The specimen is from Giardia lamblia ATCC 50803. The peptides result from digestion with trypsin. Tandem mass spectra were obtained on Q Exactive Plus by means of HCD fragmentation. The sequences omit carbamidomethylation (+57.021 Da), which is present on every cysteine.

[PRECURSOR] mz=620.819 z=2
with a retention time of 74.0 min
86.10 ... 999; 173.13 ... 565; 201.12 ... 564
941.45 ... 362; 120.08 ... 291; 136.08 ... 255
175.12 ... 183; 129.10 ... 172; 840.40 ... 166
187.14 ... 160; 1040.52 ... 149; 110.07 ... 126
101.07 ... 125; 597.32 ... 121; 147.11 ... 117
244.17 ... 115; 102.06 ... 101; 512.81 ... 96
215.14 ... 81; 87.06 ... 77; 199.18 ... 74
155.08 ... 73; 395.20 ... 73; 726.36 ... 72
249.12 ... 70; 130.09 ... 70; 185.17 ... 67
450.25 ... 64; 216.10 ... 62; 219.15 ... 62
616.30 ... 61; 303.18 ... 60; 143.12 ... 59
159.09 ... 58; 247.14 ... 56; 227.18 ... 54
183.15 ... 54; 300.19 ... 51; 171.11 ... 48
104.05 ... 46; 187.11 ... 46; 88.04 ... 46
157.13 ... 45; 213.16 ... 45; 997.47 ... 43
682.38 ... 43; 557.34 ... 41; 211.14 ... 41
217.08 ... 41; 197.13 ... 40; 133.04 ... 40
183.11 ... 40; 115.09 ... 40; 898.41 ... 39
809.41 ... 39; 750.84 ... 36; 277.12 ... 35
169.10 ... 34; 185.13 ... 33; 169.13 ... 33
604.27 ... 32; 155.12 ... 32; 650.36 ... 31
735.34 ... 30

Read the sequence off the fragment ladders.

Charge 2+ and m/z 620.819 put the neutral mass of the precursor at 1239.623 Da.

The y ions, taken from the C-terminus, build up from water plus a proton (19.018):
y1 175.12: +156.10 = R
y(n) 303.18: +128.06 = a gap, perhaps Q, or A + G
y(n) 450.25: +147.07 = F
y(n) 597.32: +147.07 = F
y(n) 726.36: +129.04 = E
y(n) 840.40: +114.04 = N
y(n) 941.45: +101.05 = T
y(n) 1040.52: +99.07 = V
Remainder from the last y ion to MH+: 200.11 = a gap, perhaps L/I + S, or T + V

Series: b; read from: N-terminus; start: a proton (1.007):
b2 201.12: +200.11 = a gap, perhaps L/I + S, or T + V
b3 300.19: +99.07 = V

Putting the steps together: <200.11>VTNEFF<128.06>R. This is not a full sequence.

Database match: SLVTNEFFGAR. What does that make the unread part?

The gap of 200.11 is SL, calculated 200.116.
The gap of 128.06 is GA, calculated 128.059.
Its calculated mass is 1239.625 Da, and the precursor gives 1239.623.

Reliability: high, 99%
Marked peaks: 86.10 (immonium L/I) | 87.06 (immonium N) | 102.06 (immonium E) | 120.08 (immonium F) | 173.13 (a2) | 175.12 (y1) | 183.11 (b2-H2O) | 185.17 (LV-CO internal) | 201.12 (b2) | 213.16 (LV internal) | 216.10 (TN internal) | 249.12 (EF-CO internal) | 277.12 (EF internal) | 300.19 (b3) | 303.18 (y3) | 450.25 (y4) | 597.32 (y5) | 726.36 (y6) | 840.40 (y7) | 941.45 (y8) | 1040.52 (y9)